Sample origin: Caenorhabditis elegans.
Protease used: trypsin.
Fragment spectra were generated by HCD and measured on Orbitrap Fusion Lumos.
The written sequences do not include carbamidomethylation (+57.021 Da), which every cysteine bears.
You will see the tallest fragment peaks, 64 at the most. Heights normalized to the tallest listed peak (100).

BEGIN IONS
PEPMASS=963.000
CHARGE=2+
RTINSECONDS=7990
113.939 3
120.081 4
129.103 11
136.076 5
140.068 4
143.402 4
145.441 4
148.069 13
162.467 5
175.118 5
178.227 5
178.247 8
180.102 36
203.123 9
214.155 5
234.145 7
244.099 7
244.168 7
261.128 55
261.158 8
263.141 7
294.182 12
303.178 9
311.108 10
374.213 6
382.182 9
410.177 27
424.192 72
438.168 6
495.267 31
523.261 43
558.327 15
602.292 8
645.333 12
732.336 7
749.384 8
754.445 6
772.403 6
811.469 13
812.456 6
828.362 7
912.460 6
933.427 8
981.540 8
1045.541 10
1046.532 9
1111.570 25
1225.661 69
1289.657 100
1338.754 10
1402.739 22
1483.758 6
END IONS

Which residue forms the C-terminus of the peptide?
Lysine, symbol K.

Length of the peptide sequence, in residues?
Length: 18 residues.

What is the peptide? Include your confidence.
IM[Oxidation]YVIPFSM[Oxidation]GPVGGPLSK 0.99

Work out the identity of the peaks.
120.081 → imm(F)
129.103 → y1-H2O
136.076 → imm(Y)
234.145 → y2
261.128 → b2
263.141 → int. YV
311.108 → int. M[Oxidation]Y
410.177 → int. M[Oxidation]YV
424.192 → b3
495.267 → a4
523.261 → b4
558.327 → y6
645.333 → y13²⁺
754.445 → y8
811.469 → y9
981.540 → y11-CH4SO
1045.541 → y11
1225.661 → y13-CH4SO
1289.657 → y13
1338.754 → y14-CH4SO
1402.739 → y14

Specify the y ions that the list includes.
y2, y6, y8, y9, y11, y13 and y14.

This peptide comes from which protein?
Phosphoenolpyruvate carboxykinase [GTP] (pck-2, O02286), residues 169 to 186.